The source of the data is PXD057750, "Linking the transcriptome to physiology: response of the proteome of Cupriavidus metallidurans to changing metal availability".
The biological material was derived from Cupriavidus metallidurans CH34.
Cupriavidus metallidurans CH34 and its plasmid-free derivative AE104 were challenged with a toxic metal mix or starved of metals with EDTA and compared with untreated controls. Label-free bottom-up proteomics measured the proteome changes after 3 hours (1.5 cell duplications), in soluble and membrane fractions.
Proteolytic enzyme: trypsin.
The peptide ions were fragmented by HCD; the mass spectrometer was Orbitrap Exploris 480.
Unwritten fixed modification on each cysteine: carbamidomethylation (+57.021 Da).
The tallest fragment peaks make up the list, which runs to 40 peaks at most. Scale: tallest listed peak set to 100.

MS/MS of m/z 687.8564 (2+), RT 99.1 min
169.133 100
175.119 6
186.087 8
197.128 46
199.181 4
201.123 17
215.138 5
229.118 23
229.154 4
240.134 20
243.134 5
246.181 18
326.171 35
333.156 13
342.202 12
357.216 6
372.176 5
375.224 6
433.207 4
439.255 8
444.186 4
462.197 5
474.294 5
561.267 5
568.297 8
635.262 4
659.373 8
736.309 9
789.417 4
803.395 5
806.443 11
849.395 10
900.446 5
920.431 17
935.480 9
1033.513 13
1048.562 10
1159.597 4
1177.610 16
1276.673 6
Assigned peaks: {"175.119": "y1 +R", "433.207": "y3 +EE", "635.262": "y5 +SD", "736.309": "y6 +T", "849.395": "y7 +L", "920.431": "y8 +A", "1033.513": "y9 +L", "229.118": "b2 +DI", "342.202": "b3 +I", "201.123": "a2"}
Candidates, best first: {"DIILALTSDEER": "99%"}
Modified residues: none
Monoisotopic mass: 1373.7038 Da
Explained intensity: 23%
Bond coverage: 8 of 11
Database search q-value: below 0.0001
From protein: Peptidase M20 dimerisation domain-containing protein (Rmet_3665, Q1LH39)
Position in protein: 174-185
Species: Cupriavidus metallidurans
Stretches of unproven order: D1-I2, S8-D9